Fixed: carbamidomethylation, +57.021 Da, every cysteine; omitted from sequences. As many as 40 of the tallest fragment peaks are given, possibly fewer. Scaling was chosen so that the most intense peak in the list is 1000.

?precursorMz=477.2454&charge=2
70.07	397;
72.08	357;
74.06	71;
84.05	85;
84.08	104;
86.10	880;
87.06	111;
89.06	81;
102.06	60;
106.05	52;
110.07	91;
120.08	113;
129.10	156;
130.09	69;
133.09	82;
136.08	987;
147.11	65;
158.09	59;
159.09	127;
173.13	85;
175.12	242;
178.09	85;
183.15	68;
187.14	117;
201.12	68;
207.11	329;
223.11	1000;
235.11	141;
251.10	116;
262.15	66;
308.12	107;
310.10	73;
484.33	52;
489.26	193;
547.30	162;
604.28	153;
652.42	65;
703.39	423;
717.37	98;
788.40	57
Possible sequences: {"SYGVSWVR": "90%"}
Error: -0.4 ppm
Explained intensity: 47%
Backbone bonds with an ion: 4 of 7
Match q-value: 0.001
Cleavage: one end was not made by the enzyme
Order not shown by the fragments: S1-Y2, S5-V7
Ions assigned:
m/z 72.08: immonium V
m/z 136.08: immonium Y
m/z 158.09: y1-NH3
m/z 159.09: immonium W
m/z 175.12: y1
m/z 223.11: a2
m/z 251.10: b2
m/z 308.12: b3
m/z 547.30: y4
m/z 703.39: y6

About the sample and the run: Protease: trypsin. These are HCD spectra acquired on Q Exactive HF.